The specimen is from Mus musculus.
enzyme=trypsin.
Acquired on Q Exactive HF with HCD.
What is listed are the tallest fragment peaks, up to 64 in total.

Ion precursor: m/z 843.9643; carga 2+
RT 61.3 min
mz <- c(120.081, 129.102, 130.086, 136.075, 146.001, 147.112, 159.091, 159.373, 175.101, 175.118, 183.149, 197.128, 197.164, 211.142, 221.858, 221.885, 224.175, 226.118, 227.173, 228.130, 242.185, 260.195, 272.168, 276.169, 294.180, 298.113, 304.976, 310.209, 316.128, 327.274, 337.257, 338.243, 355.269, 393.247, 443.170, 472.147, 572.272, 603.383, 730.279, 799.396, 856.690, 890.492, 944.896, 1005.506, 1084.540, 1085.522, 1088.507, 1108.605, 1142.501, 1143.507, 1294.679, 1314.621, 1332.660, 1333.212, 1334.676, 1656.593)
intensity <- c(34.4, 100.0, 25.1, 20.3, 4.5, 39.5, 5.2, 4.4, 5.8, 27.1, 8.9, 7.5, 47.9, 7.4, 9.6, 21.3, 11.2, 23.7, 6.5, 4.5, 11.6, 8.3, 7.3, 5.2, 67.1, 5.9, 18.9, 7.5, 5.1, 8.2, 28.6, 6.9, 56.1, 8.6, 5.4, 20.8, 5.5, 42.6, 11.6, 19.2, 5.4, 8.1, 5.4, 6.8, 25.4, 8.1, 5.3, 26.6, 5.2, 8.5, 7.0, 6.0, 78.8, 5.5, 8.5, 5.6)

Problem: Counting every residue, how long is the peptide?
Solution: 15 amino acid residues.

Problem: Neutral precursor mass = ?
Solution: Result 1685.914 Da; calc: (m/z − 1.00728) × 2.

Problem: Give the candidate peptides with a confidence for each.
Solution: KLLPTEDTGEPLVFK (near certain)

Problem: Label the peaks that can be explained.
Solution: 129.102 y1-H2O, 1332.660 y12, 294.180 y2, 355.269 b3, 603.383 y5, 147.112 y1, 120.081 immonium F, 337.257 b3-H2O, 1084.540 b10, 130.086 y1-NH3, 242.185 b2, 224.175 b2-H2O, 183.149 LP-CO internal, 393.247 y3, 327.274 a3, 890.492 y8, 310.209 PLV internal, 211.142 LP internal, 1294.679 b12, 338.243 b3-NH3, 227.173 LL internal, 276.169 y2-H2O

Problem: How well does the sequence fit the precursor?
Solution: Computed m/z 843.9693, giving -5.9 ppm error.

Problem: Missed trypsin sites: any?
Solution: Missed after K1; count 1.

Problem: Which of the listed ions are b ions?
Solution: b2, b3, b10 and b12.

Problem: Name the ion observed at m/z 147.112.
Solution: m/z 147.112, ion y1, the last residue (K), charge 1+.